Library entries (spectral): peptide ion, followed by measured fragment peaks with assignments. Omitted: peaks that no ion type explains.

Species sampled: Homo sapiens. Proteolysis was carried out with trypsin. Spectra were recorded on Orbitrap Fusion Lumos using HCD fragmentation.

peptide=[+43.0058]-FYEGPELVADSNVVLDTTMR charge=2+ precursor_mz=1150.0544
pic 120.081 intensité 12 [imm(F)]
pic 136.076 intensité 24 [imm(Y)]
pic 155.082 intensité 7 [internal GP]
pic 163.087 intensité 7 [a1]
pic 175.119 intensité 22 [y1]
pic 191.082 intensité 12 [b1]
pic 227.103 intensité 30 [internal PE]
pic 284.124 intensité 22 [internal EGP]
pic 293.113 intensité 10 [internal YE]
pic 340.187 intensité 22 [internal PEL]
pic 350.135 intensité 14 [internal YEG]
pic 354.146 intensité 13 [b2]
pic 397.209 intensité 8 [internal GPEL]
pic 407.208 intensité 11 [y3]
pic 413.167 intensité 12 [internal EGPE]
pic 483.188 intensité 12 [b3]
pic 508.256 intensité 100 [y4]
pic 540.210 intensité 11 [b4]
pic 623.283 intensité 43 [y5]
pic 736.367 intensité 29 [y6]
pic 766.304 intensité 6 [b6]
pic 835.437 intensité 23 [y7]
pic 934.505 intensité 11 [y8]
pic 1135.580 intensité 23 [y10]
pic 1250.606 intensité 20 [y11]
pic 1321.643 intensité 57 [y12]
pic 1420.709 intensité 28 [y13]
pic 1533.791 intensité 7 [y14]
Assignment confidence: good

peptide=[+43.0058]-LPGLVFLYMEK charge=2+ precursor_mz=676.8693
pic 129.103 intensité 26 [a1]
pic 130.087 intensité 6 [y1-NH3]
pic 136.076 intensité 5 [imm(Y)]
pic 147.113 intensité 14 [y1]
pic 155.082 intensité 75 [internal PG]
pic 157.098 intensité 7 [b1]
pic 247.145 intensité 7 [internal VF]
pic 258.146 intensité 15 [y2-H2O]
pic 261.160 intensité 7 [internal FL]
pic 268.166 intensité 100 [internal PGL]
pic 276.156 intensité 19 [y2]
pic 295.112 intensité 5 [internal YM]
pic 311.172 intensité 9 [b3]
pic 360.229 intensité 12 [internal LVF]
pic 367.235 intensité 34 [internal PGLV]
pic 407.197 intensité 35 [y3]
pic 424.155 intensité 6 [internal YME]
pic 424.225 intensité 15 [internal FLY]
pic 514.304 intensité 17 [internal PGLVF]
pic 523.292 intensité 5 [internal VFLY]
pic 570.261 intensité 51 [y4]
pic 598.825 intensité 35 [y10++]
pic 627.389 intensité 13 [internal PGLVFL]
pic 683.346 intensité 33 [y5]
pic 830.415 intensité 98 [y6]
pic 929.484 intensité 63 [y7]
pic 1042.568 intensité 22 [y8]
pic 1099.589 intensité 58 [y9]
pic 1196.642 intensité 17 [y10]
Assignment confidence: good

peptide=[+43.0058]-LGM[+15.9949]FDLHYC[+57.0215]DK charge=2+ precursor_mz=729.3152
pic 120.081 intensité 40 [imm(F)]
pic 129.103 intensité 73 [a1]
pic 130.087 intensité 22 [y1-NH3]
pic 136.076 intensité 100 [imm(Y)]
pic 147.113 intensité 39 [y1]
pic 214.119 intensité 31 [b2]
pic 262.139 intensité 27 [y2]
pic 422.171 intensité 56 [y3]
pic 549.239 intensité 23 [y8++]
pic 585.235 intensité 90 [y4]
pic 619.270 intensité 39 [y10-CH4SO++]
pic 651.271 intensité 19 [y10++]
pic 722.294 intensité 67 [y5]
pic 835.377 intensité 45 [y6]
pic 950.404 intensité 44 [y7]
pic 1097.474 intensité 46 [y8]
pic 1237.532 intensité 19 [y10-CH4SO]
Assignment confidence: good